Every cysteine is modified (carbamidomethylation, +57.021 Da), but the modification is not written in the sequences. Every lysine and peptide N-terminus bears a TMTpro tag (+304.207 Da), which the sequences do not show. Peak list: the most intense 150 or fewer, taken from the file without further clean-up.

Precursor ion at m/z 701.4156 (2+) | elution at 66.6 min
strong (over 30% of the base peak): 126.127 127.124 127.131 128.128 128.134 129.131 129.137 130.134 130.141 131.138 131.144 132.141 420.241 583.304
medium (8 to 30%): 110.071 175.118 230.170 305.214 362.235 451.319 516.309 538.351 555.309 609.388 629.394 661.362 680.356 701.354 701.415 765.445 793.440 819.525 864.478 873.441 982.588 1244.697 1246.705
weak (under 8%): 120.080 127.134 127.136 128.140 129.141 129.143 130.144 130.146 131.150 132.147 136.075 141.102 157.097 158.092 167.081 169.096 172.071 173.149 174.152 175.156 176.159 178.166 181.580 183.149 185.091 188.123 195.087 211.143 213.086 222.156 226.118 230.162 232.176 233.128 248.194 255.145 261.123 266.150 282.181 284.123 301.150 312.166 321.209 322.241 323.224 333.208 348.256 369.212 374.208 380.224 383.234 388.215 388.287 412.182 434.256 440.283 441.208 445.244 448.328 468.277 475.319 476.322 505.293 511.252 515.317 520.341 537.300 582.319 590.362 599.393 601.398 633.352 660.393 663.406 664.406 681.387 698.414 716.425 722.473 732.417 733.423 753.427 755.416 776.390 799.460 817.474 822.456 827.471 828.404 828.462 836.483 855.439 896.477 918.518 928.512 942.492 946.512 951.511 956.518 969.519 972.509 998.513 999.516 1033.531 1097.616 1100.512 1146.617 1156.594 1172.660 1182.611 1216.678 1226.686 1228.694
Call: DYPLASK - firm
PTMs: only the fixed ones; Calculated monoisotopic mass: 1400.8161 Da; Share of listed intensity explained: 79%; Backbone bonds with an ion: 6 of 6; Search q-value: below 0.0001; Neutral mass: 1400.817 Da; Stretches of unproven order: none
Fragment annotation: {"130.134": "reporter", "132.141": "reporter", "129.131": "reporter", "131.144": "reporter", "127.124": "reporter", "128.134": "reporter", "130.141": "reporter", "128.128": "reporter", "129.137": "reporter", "131.138": "reporter", "127.131": "reporter", "126.127": "reporter", "420.241": "b1", "583.304": "b2", "819.525": "y5", "538.351": "y2", "451.319": "y1", "305.214": "whole tag", "609.388": "y3", "555.309": "a2", "793.440": "b4", "701.415": "precursor^2", "680.356": "b3", "765.445": "a4", "982.588": "y6", "864.478": "b5", "722.473": "y4", "136.075": "imm. Y", "211.143": "int(PL)", "183.149": "int(PL-28)", "282.181": "int(PLA)", "951.511": "b6", "128.140": "reporter", "132.147": "reporter", "130.144": "reporter", "131.150": "reporter", "836.483": "a5", "129.143": "reporter", "130.146": "reporter", "369.212": "int(PLAS)", "445.244": "int(YPLA)", "261.123": "int(YP)", "129.141": "reporter", "127.134": "reporter", "520.341": "y2-18", "127.136": "reporter", "374.208": "int(YPL)", "233.128": "int(YP-28)"}

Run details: This one is from Mus musculus. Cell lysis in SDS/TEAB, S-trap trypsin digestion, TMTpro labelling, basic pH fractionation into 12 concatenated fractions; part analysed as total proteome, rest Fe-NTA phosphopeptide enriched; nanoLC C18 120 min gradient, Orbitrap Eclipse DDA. Experimental condition: material: chondrocytes; extract: total protein (unenriched); fraction: 06. Enzymatic digestion was performed using trypsin.